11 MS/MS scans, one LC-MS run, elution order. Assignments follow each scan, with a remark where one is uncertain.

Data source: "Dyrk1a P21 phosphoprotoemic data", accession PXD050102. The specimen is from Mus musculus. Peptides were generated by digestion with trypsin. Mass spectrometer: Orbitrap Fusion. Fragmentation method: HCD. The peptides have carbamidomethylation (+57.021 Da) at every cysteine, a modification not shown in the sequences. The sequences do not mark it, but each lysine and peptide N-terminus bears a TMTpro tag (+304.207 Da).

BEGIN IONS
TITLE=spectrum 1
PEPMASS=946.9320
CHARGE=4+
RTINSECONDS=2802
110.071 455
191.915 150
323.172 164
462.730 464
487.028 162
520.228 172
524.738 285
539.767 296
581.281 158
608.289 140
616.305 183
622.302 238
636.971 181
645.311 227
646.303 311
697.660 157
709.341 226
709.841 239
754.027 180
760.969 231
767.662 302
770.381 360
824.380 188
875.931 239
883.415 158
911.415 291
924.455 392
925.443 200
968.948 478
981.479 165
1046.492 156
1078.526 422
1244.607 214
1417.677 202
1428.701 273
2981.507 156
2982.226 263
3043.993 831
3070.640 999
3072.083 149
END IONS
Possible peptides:
- DSDMASHIQQPGGHGNPGPAPSPS[Phospho]PGPGPGPGASER (good, 90%)
- DSDMASHIQQPGGHGNPGPAPS[Phospho]PSPGPGPGPGASER (speculative, 5%)
Same sequence; the site is what is uncertain.
Modified residues: phosphorylation on S24
Explained intensity: 64%
Bond coverage: 16 of 35
Source protein: Asc-type amino acid transporter 1 (Slc7a10, P63115)
Taxon: Mus musculus
What each peak is under the best match: 968.948 is b16^2 | 462.730 is y10^2 | 110.071 is H immonium | 1078.526 is y12 | 924.455 is y10 | 770.381 is y8 | 646.303 is b16^3 | 539.767 is y12^2 | 911.415 is b6 | 524.738 is b7^2 | 1428.701 is y16-H3PO4 | 875.931 is y20-H3PO4^2 | 709.841 is b10^2 M+1 | 622.302 is b3 | 645.311 is b9^2 | 709.341 is b10^2 | 1244.607 is y14-H3PO4 | 1417.677 is b10 | 824.380 is b5 | 616.305 is y6 | 520.228 is internal PGGHGN | 981.479 is y11 | 323.172 is internal PGPA | 883.415 is b14^2 | 581.281 is b8^2 | 697.660 is b18^3 | 608.289 is b15^3

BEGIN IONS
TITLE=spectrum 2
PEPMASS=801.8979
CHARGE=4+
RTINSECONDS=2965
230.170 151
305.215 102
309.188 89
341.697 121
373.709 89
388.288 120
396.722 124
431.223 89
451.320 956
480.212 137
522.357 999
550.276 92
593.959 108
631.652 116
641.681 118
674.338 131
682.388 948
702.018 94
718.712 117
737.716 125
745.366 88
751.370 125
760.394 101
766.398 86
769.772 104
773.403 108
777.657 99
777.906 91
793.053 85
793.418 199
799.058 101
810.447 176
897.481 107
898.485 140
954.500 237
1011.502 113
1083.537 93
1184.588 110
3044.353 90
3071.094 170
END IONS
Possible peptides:
- RSS[Phospho]EDKQEMLQTEGSQCAK (tentative, 50%)
- RS[Phospho]SEDKQEMLQTEGSQCAK (tentative, 45%)
Same sequence; the site is what is uncertain.
Source protein: V-type proton ATPase subunit H (Atp6v1h, Q8BVE3)
Taxon: Mus musculus
What each peak is under the best match: 522.357 is y2 | 451.320 is y1 | 682.388 is y3 | 954.500 is y6 | 793.418 is y4-NH3 | 810.447 is y4 | 480.212 is b5^2 | 674.338 is b11^3 | 341.697 is y3^2 | 631.652 is b10^3 | 1184.588 is y8 | 593.959 is b9^3 | 897.481 is y5 | 305.215 is intact tag | 760.394 is b7^2 | 799.058 is b15^3 | 1083.537 is y7 | 550.276 is b8^3 | 309.188 is b3-H3PO4^2 | 373.709 is b4-H3PO4^2 | 431.223 is b5-H3PO4^2

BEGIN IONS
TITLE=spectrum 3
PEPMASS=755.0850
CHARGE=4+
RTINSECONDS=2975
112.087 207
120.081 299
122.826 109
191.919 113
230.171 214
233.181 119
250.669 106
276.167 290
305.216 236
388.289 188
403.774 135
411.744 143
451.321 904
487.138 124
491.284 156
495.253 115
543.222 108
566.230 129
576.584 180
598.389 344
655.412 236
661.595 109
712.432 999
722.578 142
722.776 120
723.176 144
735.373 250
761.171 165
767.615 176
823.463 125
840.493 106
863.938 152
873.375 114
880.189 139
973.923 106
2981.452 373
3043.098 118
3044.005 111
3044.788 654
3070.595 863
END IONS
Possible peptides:
- RSSTS[Phospho]S[Phospho]DHFSASECSSQGGFK (speculative, 10%)
- RS[Phospho]STSS[Phospho]DHFSASECSSQGGFK (speculative, 10%)
- RSS[Phospho]TSS[Phospho]DHFSASECSSQGGFK (speculative, 10%)
- RS[Phospho]STS[Phospho]SDHFSASECSSQGGFK (speculative, 5%)
Same sequence; the site is what is uncertain.
What each peak is under the best match: 712.432 is y4 | 451.321 is y1 | 598.389 is y2 | 120.081 is F immonium | 655.412 is y3 | 305.216 is intact tag | 112.087 is R-NH3 immonium | 823.463 is y5-NH3 | 873.375 is b13-H3PO4^2 | 543.222 is b11^3 | 840.493 is y5

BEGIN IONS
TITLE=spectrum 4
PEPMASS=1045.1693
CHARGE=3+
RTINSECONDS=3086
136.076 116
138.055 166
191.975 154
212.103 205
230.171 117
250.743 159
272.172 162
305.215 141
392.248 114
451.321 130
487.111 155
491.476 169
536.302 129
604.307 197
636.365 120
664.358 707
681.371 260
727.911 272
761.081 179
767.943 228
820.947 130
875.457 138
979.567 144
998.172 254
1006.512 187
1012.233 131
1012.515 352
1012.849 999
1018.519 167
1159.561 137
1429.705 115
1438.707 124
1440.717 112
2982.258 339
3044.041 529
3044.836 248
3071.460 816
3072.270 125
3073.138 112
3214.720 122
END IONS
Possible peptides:
- STS[Phospho]SGETSSGLDADGHFKPSPQPR (speculative, 20%)
- ST[Phospho]SSGETSSGLDADGHFKPSPQPR (speculative, 15%)
- STSS[Phospho]GETSSGLDADGHFKPSPQPR (speculative, 15%)
Same sequence; the site is what is uncertain.
What each peak is under the best match: 1012.849 is precursor-H3PO4^3 M+1 | 1012.515 is precursor-H3PO4^3 | 727.911 is y10^2 | 681.371 is y6 | 272.172 is y2 | 305.215 is intact tag | 820.947 is y12^2 | 392.248 is b1

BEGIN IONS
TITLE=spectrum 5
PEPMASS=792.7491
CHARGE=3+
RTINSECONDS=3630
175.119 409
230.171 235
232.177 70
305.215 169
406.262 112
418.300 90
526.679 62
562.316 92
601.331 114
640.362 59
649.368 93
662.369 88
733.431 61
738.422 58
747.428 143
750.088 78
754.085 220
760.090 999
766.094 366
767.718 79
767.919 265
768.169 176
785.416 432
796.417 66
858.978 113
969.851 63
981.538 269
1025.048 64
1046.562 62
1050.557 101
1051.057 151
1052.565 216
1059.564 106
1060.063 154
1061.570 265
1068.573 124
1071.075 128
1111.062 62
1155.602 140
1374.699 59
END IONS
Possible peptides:
- TSS[Phospho]KESSPVPSPTLDR (fair, 65%)
- TS[Phospho]SKESSPVPSPTLDR (speculative, 30%)
Same sequence; the site is what is uncertain.
Source protein: Spectrin beta chain, non-erythrocytic 1 (Sptbn1, Q62261)
Taxon: Mus musculus
What each peak is under the best match: 760.090 is precursor-H3PO4^3 | 785.416 is y7 | 175.119 is y1 | 981.538 is y9 | 305.215 is intact tag | 747.428 is b9-H3PO4^2 | 1155.602 is y11 | 1068.573 is y10 | 601.331 is y5 | 858.978 is y13^2 | 406.262 is b1 | 1050.557 is y10-H2O | 649.368 is b7-H3PO4^2 | 562.316 is b3-H3PO4 | 796.417 is b9^2

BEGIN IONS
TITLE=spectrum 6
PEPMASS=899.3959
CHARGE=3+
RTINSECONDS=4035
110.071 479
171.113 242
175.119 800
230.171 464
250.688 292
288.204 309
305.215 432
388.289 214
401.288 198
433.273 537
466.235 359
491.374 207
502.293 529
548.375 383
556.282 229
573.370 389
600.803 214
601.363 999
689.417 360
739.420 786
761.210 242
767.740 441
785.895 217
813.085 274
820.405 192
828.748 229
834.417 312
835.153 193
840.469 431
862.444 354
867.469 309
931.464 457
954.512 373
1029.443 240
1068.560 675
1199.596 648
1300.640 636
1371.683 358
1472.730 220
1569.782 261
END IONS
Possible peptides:
- QS[Phospho]VM[Oxidation]NS[Phospho]PTATMNNTHSNILR (firm, 99%)
Modified residues: phosphorylation on S2, oxidation on M4 and phosphorylation on S6
Explained intensity: 60%
Bond coverage: 13 of 19
Source protein: Glutamate receptor ionotropic, NMDA 2B (Grin2b, Q01097)
Taxon: Mus musculus
What each peak is: 601.363 is b3-H3PO4 | 175.119 is y1 | 739.420 is y6 | 1068.560 is y9 | 1199.596 is y10 | 1300.640 is y11 | 433.273 is b1 | 502.293 is b2-H3PO4 | 110.071 is H immonium | 305.215 is intact tag | 840.469 is y7 | 954.512 is y8 | 1371.683 is y12 | 862.444 is b5-H3PO4 | 288.204 is y2 | 1569.782 is y14 | 1029.443 is b6-H3PO4 | 1472.730 is y13 | 401.288 is y3

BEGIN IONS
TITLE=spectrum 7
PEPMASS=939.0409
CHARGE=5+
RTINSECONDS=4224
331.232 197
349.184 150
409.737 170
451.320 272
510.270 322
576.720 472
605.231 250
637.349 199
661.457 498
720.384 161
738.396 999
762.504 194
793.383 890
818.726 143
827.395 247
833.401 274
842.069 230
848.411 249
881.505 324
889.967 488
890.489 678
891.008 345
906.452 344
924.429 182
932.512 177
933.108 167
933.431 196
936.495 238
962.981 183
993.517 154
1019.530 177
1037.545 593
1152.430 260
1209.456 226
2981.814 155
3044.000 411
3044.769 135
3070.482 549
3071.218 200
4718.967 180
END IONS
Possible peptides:
- QLSNANIGQS[Phospho]PHTDDHSDTDHEEDRDNQQFLTPIK (tentative, 50%)
What each peak is: 661.457 is y3 | 451.320 is y1 | 331.232 is y3^2 | 762.504 is y4 | 924.429 is b14^2 | 932.512 is b6

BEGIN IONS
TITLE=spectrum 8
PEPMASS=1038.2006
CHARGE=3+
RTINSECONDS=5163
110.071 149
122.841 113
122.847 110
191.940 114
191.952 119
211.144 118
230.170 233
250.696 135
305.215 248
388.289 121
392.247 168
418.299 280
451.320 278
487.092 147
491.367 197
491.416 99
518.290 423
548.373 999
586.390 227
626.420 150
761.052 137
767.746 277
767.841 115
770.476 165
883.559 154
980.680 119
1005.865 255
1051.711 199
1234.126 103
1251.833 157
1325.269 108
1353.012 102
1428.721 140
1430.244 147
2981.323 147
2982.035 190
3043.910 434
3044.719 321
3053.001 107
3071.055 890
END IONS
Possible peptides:
- SGS[Phospho]PSDNSGAEEMEVSLAKPK (good, 85%)
Modified residues: phosphorylation on S3
Explained intensity: 33%
Bond coverage: 6 of 20
Source protein: RAC-alpha serine/threonine-protein kinase (Akt1, P31750)
Taxon: Mus musculus
What each peak is: 548.373 is y2 | 518.290 is b3-H3PO4 | 451.320 is y1 | 305.215 is intact tag | 1051.711 is y4 | 392.247 is b1 | 1251.833 is y6 | 626.420 is y6^2 | 980.680 is y3 | 1234.126 is b19-H3PO4^2

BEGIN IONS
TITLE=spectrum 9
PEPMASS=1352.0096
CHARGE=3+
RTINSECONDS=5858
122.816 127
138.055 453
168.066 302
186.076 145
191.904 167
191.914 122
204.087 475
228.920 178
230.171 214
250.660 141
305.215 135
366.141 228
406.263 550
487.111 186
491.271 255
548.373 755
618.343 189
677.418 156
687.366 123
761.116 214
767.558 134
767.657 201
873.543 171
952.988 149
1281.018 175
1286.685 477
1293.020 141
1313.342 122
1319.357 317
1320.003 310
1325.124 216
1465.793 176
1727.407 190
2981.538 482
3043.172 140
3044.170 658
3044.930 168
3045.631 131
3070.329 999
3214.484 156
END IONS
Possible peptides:
- TPDS[Phospho]LEPSPLKES[Phospho]PCRDSLESSPVEPK (speculative, 35%)
- TPDS[Phospho]LEPS[Phospho]PLKESPCRDSLESSPVEPK (speculative, 30%)
- TPDSLEPS[Phospho]PLKES[Phospho]PCRDSLESSPVEPK (speculative, 20%)
Same sequence; the site is what is uncertain.
Source protein: Ankyrin-2 (Ank2, Q8C8R3)
Taxon: Mus musculus
What each peak is under the best match: 548.373 is y2 | 406.263 is b1 | 1319.357 is precursor-H3PO4^3 | 618.343 is b3 | 873.543 is y5 | 677.418 is y3 | 952.988 is y14^2 | 305.215 is intact tag | 687.366 is b4-H3PO4

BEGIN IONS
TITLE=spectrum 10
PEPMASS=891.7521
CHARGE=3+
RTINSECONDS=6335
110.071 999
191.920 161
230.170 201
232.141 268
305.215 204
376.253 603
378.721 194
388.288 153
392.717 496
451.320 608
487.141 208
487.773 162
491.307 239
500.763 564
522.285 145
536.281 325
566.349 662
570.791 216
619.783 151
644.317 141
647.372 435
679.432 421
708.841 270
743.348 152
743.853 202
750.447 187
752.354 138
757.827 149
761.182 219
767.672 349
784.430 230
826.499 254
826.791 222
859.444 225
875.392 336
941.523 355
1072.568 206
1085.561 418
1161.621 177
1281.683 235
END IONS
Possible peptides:
- APSSHFS[Phospho]ASEESMDFLDK (firm, 98%)
Modified residues: phosphorylation on S7
Explained intensity: 65%
Bond coverage: 10 of 17
Source protein: Protein kinase C binding protein 1 (Zmynd8, Q80Y82)
Taxon: Mus musculus
What each peak is: 110.071 is H immonium | 566.349 is y2 | 451.320 is y1 | 376.253 is b1 | 500.763 is b7-H3PO4^2 | 392.717 is b5^2 | 647.372 is b4 | 679.432 is y3 | 941.523 is y5 | 875.392 is b14-H3PO4^2 | 536.281 is b8-H3PO4^2 | 708.841 is b11-H3PO4^2 | 826.499 is y4 | 784.430 is b5 | 1072.568 is y6 | 305.215 is intact tag | 743.853 is y10-H2O^2 | 619.783 is b9-H2O^2 | 757.827 is b11^2 | 644.317 is b10-H3PO4^2 | 752.354 is b12-H3PO4^2

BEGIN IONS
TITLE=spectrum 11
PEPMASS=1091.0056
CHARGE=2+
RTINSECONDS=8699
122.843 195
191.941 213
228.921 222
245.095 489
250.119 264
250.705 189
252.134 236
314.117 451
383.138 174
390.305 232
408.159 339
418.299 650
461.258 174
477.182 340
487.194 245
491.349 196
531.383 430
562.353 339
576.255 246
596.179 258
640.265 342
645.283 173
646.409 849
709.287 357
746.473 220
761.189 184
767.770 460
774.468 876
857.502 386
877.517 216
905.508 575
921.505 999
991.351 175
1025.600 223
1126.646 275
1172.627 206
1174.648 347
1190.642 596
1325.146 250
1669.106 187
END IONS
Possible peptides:
- ILDQM[Oxidation]PATPSS[Phospho]PM[Oxidation]YVD (good, 90%)
Modified residues: oxidation on M5, phosphorylation on S11 and oxidation on M13
Explained intensity: 57%
Bond coverage: 7 of 15
Source protein: Dual specificity mitogen-activated protein kinase kinase 4 (Map2k4, P47809)
Taxon: Mus musculus
What each peak is: 921.505 is b5 | 774.468 is b4 | 646.409 is b3 | 418.299 is b1 | 1190.642 is b8 | 245.095 is internal M[Oxidation]P | 531.383 is b2 | 857.502 is b5-CH4SO | 709.287 is y6-H3PO4 | 640.265 is y5 | 408.159 is internal PM[Oxidation]Y | 1126.646 is b8-CH4SO | 596.179 is internal PSS[Phospho]PM[Oxidation] | 390.305 is a1 | 1025.600 is b7-CH4SO | 746.473 is a4 | 1172.627 is b8-H2O | 991.351 is y8